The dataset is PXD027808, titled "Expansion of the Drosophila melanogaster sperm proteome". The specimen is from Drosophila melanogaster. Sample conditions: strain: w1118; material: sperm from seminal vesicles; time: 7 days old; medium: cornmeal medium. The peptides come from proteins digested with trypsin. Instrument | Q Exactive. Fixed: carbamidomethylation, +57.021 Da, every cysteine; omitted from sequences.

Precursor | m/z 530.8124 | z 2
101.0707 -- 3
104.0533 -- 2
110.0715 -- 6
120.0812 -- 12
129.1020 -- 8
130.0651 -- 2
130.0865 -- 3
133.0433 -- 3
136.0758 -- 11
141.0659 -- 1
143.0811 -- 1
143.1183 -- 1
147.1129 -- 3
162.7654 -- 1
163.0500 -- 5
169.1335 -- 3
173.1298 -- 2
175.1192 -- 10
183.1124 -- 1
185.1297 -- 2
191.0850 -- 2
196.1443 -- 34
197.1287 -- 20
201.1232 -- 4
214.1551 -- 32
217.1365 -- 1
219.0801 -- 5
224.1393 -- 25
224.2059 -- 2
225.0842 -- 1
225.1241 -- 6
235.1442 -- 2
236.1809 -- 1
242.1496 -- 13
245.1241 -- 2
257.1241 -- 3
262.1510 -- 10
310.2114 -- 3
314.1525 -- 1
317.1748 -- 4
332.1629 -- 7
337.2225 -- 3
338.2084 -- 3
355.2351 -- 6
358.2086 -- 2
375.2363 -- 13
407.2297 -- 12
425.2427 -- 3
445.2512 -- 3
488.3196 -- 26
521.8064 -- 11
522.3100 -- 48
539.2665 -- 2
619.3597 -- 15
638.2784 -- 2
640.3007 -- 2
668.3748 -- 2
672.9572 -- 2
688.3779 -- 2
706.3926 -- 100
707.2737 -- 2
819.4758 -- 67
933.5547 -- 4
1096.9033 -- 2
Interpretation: QLISMLISR
Estimated probability: 99%
Chemical formula: C46H85N13O13S; Calculated mass: 1059.6111 Da; Mass error: -0.8 ppm; Intensity explained: 65%; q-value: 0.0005; From protein: Dynein axonemal heavy chain 7 (Dhc36C, A0A6H2EJG3); Taxon: Drosophila melanogaster; Precursor neutral mass: 1059.610 Da
Interpreted peaks:
- y6, 706.39
- y7, 819.48
- a2, 214.16
- y4, 488.32
- b2-H2O, 224.14
- y5, 619.36
- y3, 375.24
- b2, 242.15
- parent-H2O++, 521.81
- y1, 175.12
- y2, 262.15
- ISM internal, 332.16
- b3, 355.24
- b2-NH3, 225.12
- SM internal, 219.08
- IS internal, 201.12
- b4-NH3, 425.24
- LISM internal, 445.25
- b3-NH3, 338.21
- a1, 101.07
- b3-H2O, 337.22
- IS-CO internal, 173.13
- y3-NH3, 358.21
- y6-H2O, 688.38
- b6-H2O, 668.37
- SM-CO internal, 191.09
- imm(M), 104.05
- y2-NH3, 245.12
- IS-H2O internal, 183.11
- ISM-H2O internal, 314.15